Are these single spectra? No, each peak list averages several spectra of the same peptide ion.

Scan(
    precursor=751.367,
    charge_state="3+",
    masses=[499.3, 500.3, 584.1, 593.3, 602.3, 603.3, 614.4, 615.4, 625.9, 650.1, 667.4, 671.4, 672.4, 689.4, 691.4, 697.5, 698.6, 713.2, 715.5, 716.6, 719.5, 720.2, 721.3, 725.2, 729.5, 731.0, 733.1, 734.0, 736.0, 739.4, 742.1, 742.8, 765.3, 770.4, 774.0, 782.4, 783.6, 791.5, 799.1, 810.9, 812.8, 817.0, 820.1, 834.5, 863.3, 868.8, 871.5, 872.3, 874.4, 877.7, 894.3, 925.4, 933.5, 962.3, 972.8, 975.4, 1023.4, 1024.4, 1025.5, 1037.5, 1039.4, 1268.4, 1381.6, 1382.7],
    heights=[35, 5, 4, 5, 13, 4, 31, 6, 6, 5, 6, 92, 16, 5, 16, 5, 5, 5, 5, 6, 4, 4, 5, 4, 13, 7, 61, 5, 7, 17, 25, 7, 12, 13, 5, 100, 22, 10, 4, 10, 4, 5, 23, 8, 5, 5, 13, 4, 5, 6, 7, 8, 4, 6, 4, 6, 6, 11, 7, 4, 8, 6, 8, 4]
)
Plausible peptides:
  C[+57.0215]TIQVYEETSGLTVGDPVQR, 0.99
Molecular formula: C95H154N26O35S; Theoretical neutral mass: 2251.0791 Da; Bonds covered: 8 of 19; Taxon: Schizosaccharomyces pombe
Annotation:
- y4, 499.3
- y4 isotope, 500.3
- b5, 602.3
- b5 isotope, 603.3
- y5, 614.4
- y6, 671.4
- y6 isotope, 672.4
- b12^2+, 691.4
- b13-H2O^2+, 733.1
- b13^2+, 742.1
- b6, 765.3
- y7, 770.4
- b14-H2O^2+, 782.4
- b14^2+, 791.5
- b15-H2O^2+, 810.9
- b15^2+, 820.1
- y8, 871.5
- b8, 1023.4
- b12, 1381.6
- b12 isotope, 1382.7

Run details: Source organism: Schizosaccharomyces pombe. Method used for fragmentation: CID. Fragment m/z values are accurate only to about 0.5.